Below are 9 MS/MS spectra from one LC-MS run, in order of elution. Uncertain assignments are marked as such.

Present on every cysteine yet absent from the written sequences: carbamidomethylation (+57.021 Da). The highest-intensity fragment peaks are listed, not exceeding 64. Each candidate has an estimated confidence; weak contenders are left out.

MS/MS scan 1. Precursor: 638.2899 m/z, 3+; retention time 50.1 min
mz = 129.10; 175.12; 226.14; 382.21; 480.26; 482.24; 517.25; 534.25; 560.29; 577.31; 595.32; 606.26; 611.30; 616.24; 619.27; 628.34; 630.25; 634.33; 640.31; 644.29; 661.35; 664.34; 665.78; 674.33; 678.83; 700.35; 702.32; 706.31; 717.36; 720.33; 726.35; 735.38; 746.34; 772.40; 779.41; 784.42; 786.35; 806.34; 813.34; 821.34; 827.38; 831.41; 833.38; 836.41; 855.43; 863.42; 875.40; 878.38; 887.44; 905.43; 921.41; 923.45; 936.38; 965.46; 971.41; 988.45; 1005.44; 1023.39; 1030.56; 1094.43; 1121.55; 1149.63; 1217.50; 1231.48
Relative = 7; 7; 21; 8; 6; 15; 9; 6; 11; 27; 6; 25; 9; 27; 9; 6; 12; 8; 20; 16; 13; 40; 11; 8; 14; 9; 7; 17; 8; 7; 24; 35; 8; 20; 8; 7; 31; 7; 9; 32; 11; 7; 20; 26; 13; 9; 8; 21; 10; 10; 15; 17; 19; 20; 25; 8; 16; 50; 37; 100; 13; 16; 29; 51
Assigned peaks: {"175.12": "y1", "480.26": "y4", "577.31": "y5", "664.34": "y6", "735.38": "y7", "836.41": "y8", "923.45": "y9", "560.29": "y5-NH3", "717.36": "y7-H2O", "905.43": "y9-H2O", "813.34": "b8-H2O", "971.41": "b10-H2O"}
Rank 1: SPSQDSQTGTSTASPTGFR isolated at M+1 (confidence 35%); alternatively SPSQDSQ[Deamidated]TGTSTASPTGFR (confidence 30%); alternatively SPSQ[Deamidated]DSQTGTSTASPTGFR (confidence 25%)
From protein: Rhoptry protein 4 (ROP4, Q5Y808) | Protein's organism: Toxoplasma gondii

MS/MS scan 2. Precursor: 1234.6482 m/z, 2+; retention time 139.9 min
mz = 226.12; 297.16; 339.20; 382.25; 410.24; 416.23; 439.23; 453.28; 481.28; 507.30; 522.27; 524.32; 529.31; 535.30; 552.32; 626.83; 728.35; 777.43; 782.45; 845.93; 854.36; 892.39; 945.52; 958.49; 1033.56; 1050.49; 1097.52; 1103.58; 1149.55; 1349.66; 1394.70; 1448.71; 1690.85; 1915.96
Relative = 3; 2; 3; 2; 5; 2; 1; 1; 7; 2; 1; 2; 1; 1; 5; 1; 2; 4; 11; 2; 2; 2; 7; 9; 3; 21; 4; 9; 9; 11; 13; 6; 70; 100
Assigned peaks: {"416.23": "y4", "529.31": "y5", "782.45": "y8", "1103.58": "y11", "1394.70": "y14", "1690.85": "y17", "845.93": "y17++", "1915.96": "y20", "958.49": "y20++", "297.16": "b3", "410.24": "b4", "481.28": "b5", "552.32": "b6", "777.43": "b9", "945.52": "b11", "535.30": "b6-NH3", "382.25": "a4", "453.28": "a5", "524.32": "a6", "226.12": "internal PQ", "339.20": "internal PQI", "522.27": "internal PGAPAQ"}
Rank 1: APQIAAPGAPAQGSFASYPGVIGPSR isolated at M+1 (confidence 90%)
Calculated monoisotopic mass: 2466.2656 Da | From protein: Eukaryotic translation initiation factor 2A (TGRH88_034880, A0A7J6K7S0) | Protein's organism: Toxoplasma gondii

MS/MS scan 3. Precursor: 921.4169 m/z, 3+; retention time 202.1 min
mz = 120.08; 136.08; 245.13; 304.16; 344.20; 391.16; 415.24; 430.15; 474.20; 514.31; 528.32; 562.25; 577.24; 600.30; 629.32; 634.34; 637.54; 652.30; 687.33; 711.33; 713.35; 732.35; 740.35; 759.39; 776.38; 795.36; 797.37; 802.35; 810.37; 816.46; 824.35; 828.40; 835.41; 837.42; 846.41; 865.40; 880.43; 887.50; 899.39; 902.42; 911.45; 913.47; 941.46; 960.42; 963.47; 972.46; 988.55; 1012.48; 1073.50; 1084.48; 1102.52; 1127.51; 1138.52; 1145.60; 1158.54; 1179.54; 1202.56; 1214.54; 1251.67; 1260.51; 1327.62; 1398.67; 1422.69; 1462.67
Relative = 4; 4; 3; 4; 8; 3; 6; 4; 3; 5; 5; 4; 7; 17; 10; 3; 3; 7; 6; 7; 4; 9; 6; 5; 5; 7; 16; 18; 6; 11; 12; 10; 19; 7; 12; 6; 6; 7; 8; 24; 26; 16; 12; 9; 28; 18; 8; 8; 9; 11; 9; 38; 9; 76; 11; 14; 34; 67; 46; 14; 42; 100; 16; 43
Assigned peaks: {"687.33": "y5", "802.35": "y6", "972.46": "y8", "1202.56": "y10", "1462.67": "y12", "391.16": "b3", "846.41": "b7", "1084.48": "y9-NH3", "1398.67": "y12-CH4SO", "713.35": "b6-H2O", "828.40": "b7-H2O", "960.42": "b8-NH3", "120.08": "immonium F", "136.08": "immonium Y"}
Rank 1: QFDINLDMYASPYTEAVDQQHM[Oxidation]K isolated at M+2 (confidence 90%)
Calculated monoisotopic mass: 2759.2207 Da

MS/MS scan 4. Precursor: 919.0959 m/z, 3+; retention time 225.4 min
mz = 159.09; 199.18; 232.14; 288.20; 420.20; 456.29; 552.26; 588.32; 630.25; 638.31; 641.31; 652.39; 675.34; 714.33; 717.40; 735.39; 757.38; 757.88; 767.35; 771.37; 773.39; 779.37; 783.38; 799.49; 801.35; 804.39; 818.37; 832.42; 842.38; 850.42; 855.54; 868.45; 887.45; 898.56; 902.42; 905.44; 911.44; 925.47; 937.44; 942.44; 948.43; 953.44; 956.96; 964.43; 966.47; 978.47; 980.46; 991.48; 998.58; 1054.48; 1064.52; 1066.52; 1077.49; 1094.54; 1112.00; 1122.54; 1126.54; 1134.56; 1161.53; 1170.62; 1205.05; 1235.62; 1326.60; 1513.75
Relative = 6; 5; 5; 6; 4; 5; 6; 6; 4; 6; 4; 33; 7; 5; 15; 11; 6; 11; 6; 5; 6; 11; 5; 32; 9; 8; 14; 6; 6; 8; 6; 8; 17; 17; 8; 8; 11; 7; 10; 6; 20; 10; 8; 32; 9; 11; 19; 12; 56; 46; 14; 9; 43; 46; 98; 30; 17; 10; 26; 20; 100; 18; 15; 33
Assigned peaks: {"588.32": "y5", "735.39": "y6", "850.42": "y7", "1094.54": "y9", "1513.75": "y13", "757.38": "y13++", "842.38": "b7", "1054.48": "b9", "717.40": "y6-H2O", "832.42": "y7-H2O", "980.46": "y8-NH3", "199.18": "a2", "159.09": "immonium W", "757.88": "y13++ iso1"}
Rank 1: LLEQQDDPDWPGHQPFDFLVDNK isolated at M+2 (confidence 35%); alternatively LLEQ[Deamidated]QDDPDWPGHQPFDFLVDNK isolated at M+1 (confidence 10%); alternatively LLEQQ[Deamidated]DDPDWPGHQPFDFLVDNK isolated at M+1 (confidence 10%)

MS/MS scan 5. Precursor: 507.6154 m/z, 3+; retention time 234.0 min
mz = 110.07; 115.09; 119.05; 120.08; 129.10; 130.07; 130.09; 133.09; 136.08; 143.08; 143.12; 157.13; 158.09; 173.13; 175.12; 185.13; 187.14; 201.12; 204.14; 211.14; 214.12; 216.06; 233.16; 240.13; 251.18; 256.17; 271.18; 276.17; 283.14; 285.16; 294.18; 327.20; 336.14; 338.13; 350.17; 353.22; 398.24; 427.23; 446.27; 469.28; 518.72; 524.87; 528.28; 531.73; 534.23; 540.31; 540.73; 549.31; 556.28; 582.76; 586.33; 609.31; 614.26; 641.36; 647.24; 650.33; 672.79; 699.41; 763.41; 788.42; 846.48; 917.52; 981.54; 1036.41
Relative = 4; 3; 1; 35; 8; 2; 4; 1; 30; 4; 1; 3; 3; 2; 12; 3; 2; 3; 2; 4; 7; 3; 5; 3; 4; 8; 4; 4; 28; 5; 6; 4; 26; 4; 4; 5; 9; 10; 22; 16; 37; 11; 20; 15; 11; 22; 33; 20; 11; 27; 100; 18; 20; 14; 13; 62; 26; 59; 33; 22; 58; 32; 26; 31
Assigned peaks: {"175.12": "y1", "276.17": "y2", "446.27": "y4", "650.33": "y6", "763.41": "y7", "143.08": "b2", "256.17": "b3", "327.20": "b4", "398.24": "b5", "469.28": "b6", "540.31": "b7", "158.09": "y1-NH3", "586.33": "y6-CH4SO", "699.41": "y7-CH4SO", "846.48": "y8-CH4SO", "917.52": "y9-CH4SO", "115.09": "a2", "214.12": "internal AAA", "285.16": "internal AAAA", "120.08": "immonium F"}
Rank 1: AALAAAAAFLGM[Oxidation]GLTR (confidence 65%); alternatively AALAAAAAFLGM[Oxidation]GITR (confidence 35%)

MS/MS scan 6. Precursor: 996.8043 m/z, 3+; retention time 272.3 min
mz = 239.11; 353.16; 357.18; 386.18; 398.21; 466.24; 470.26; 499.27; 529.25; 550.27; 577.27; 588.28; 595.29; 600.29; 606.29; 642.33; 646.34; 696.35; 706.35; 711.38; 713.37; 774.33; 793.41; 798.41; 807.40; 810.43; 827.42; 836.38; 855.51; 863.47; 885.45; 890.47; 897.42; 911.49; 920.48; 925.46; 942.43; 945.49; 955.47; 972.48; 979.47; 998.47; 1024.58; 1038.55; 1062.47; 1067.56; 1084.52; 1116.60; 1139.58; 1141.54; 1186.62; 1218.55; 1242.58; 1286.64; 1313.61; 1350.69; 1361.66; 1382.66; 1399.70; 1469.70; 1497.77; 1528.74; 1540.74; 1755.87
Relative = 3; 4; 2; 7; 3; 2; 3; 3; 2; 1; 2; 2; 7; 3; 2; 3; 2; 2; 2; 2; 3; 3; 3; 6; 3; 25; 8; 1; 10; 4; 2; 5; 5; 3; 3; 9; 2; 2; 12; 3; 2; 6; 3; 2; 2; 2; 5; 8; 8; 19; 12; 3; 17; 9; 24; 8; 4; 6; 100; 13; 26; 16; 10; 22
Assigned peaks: {"642.33": "y6", "713.37": "y7", "827.42": "y8", "955.47": "y10", "1084.52": "y11", "1141.54": "y12", "1242.58": "y13", "1313.61": "y14", "1469.70": "y16", "1540.74": "y17", "885.45": "y20++", "470.26": "b4", "1218.55": "b10", "696.35": "y7-NH3", "357.18": "internal LDQ"}
Rank 1: LLDQLMDEMEASAAGVATGEGANATAASHR isolated at M+1 (confidence 90%)
Calculated monoisotopic mass: 2986.3760 Da | From protein: SPX domain-containing protein (BN1205_105540, B6KW32) | Protein's organism: Toxoplasma gondii

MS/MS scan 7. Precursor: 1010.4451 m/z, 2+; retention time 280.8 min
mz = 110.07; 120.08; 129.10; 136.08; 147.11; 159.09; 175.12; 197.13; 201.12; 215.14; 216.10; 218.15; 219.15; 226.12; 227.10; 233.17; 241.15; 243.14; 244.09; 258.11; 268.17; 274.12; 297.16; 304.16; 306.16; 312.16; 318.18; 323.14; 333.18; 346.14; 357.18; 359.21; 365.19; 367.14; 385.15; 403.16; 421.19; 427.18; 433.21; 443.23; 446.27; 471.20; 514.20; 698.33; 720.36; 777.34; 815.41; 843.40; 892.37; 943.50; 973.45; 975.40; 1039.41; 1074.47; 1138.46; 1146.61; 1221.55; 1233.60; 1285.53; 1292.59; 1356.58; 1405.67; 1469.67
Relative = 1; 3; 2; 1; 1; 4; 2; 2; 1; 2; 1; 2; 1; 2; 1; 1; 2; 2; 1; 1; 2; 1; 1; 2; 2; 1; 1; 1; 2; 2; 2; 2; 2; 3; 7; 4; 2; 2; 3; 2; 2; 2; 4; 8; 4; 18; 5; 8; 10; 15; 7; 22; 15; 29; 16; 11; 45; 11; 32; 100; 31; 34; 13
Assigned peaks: {"175.12": "y1", "304.16": "y2", "433.21": "y3", "777.34": "y6", "892.37": "y7", "1039.41": "y8", "1138.46": "y9", "1285.53": "y10", "1356.58": "y11", "1469.67": "y12", "403.16": "b3", "975.40": "y8-CH4SO", "1074.47": "y9-CH4SO", "1221.55": "y10-CH4SO", "1292.59": "y11-CH4SO", "1405.67": "y12-CH4SO", "385.15": "b3-H2O", "318.18": "internal AFV", "421.19": "internal SWF", "120.08": "immonium F", "159.09": "immonium W"}
Rank 1: ESWFLAFVM[Oxidation]DTNEEER isolated at M+1 (confidence 99%)
Calculated monoisotopic mass: 2017.8728 Da | From protein: G1 to S phase transition protein, putative (BN1205_011620, B9QIG0) | Protein's organism: Toxoplasma gondii

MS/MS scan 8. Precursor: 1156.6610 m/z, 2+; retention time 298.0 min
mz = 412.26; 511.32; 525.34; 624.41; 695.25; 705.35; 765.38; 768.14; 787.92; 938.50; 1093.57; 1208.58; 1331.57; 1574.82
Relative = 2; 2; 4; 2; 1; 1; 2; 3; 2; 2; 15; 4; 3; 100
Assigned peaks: {"765.38": "y6", "1093.57": "y10", "1208.58": "y11", "1574.82": "y15", "787.92": "y15++", "511.32": "b6", "624.41": "b7"}
Rank 1: VLVAGALLPGVLDGTAVYVQEAR isolated at M+1 (confidence 90%)
Calculated monoisotopic mass: 2310.2947 Da | From protein: 1,4-alpha-glucan branching enzyme (BN1205_038560, B9QKN1) | Protein's organism: Toxoplasma gondii

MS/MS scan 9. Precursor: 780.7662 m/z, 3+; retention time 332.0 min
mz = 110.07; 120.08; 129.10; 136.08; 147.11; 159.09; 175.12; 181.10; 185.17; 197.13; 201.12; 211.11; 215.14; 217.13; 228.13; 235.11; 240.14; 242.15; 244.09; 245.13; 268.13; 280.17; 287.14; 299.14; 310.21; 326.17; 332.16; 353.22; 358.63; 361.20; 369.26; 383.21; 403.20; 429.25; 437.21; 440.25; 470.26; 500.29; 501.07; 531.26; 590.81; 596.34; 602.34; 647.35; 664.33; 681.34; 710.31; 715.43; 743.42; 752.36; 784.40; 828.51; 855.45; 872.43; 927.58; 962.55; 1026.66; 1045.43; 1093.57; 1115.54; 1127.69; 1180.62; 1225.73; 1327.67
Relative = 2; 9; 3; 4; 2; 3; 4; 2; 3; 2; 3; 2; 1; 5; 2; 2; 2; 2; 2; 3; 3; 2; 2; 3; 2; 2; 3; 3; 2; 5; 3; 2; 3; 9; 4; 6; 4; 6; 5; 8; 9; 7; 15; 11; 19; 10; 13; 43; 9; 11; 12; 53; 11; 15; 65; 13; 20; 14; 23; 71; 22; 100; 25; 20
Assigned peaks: {"175.12": "y1", "361.20": "y2", "602.34": "y4", "715.43": "y5", "828.51": "y6", "927.58": "y7", "1026.66": "y8", "1127.69": "y9", "440.25": "b4", "596.34": "b6", "743.42": "b7", "872.43": "b8", "1115.54": "b10", "240.14": "b5-H2O++", "197.13": "internal PV", "201.12": "internal TV", "242.15": "internal LQ", "244.09": "internal QD", "120.08": "immonium F"}
Rank 1: KPVN[Deamidated]GVFEQDPTVVLLQLWR isolated at M+1 (confidence 90%)
Calculated monoisotopic mass: 2338.2685 Da | From protein: phosphatidylserine decarboxylase (BN1205_017140, V5BMG0) | Protein's organism: Toxoplasma gondii

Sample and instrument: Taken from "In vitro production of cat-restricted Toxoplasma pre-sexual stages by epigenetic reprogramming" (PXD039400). Species listed for the study: Homo sapiens and Toxoplasma gondii RH. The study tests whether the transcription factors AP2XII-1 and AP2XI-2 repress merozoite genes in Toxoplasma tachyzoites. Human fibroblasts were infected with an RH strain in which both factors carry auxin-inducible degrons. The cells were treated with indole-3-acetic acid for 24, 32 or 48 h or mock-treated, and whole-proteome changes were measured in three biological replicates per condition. The sample: strain: RH AP2XII-1 mAID / AP2XI-2 mAID; material: infected human foreskin fibroblast cells; genotype: AP2XII-1 and AP2XI-2 conditional double knockdown (auxin-inducible degron); treatment: indole-3-acetic acid (AP2 depletion); time: 48 h; medium: DMEM with 10% fetal bovine serum. The digestion used trypsin. The mass spectrometer used for acquisition was Q Exactive HF.